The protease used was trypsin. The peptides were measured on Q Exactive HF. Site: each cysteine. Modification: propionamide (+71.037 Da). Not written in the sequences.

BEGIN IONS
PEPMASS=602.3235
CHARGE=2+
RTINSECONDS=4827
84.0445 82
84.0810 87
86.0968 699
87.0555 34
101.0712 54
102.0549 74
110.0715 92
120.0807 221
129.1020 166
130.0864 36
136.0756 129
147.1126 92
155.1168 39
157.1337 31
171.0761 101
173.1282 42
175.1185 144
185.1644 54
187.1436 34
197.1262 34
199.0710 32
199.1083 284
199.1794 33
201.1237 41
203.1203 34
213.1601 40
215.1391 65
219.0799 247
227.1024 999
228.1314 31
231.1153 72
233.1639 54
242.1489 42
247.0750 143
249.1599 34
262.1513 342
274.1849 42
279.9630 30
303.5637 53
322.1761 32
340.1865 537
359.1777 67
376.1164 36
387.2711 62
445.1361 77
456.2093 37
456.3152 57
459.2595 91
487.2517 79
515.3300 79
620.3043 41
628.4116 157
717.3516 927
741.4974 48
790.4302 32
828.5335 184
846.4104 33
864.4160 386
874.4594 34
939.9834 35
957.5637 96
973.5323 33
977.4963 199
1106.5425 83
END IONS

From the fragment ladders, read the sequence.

Charge 2+ and m/z 602.3235 put the neutral mass of the precursor at 1202.632 Da.

y ladder, starting at 19.018 for water plus a proton, read from the C-terminus:
y1 175.1185: +156.1007 = R
y2 274.1849: +99.0664 = V
y3 387.2711: +113.0862 = L/I
y4 515.3300: +128.0589 = Q
y5 628.4116: +113.0816 = L/I
y6 741.4974: +113.0858 = L/I
y7 828.5335: +87.0361 = S
y8 957.5637: +129.0302 = E
From the final y ion to the full peptide (MH+): 246.08 = maybe D + M; order not shown

b ions: N-terminus first, starting mass one proton (1.007):
b2 247.0750: +246.0677 = maybe D + M; order not shown
b3 376.1164: +129.0414 = E

Together the steps give [246.0677]ESLLQLVR, with each open stretch written as its mass. Leu and Ile weigh the same, so both are written L.

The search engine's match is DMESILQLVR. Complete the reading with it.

246.0677: DM, 246.067 by calculation
Peptide mass: 1202.633 Da (calculated).

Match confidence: secure
Peak assignments:
84.0445 → imm. E-H2O
86.0968 → imm. L/I
101.0712 → imm. Q
102.0549 → imm. E
175.1185 → y1
219.0799 → a2
247.0750 → b2
274.1849 → y2
376.1164 → b3
387.2711 → y3
445.1361 → b4-H2O
515.3300 → y4
628.4116 → y5
741.4974 → y6
828.5335 → y7
957.5637 → y8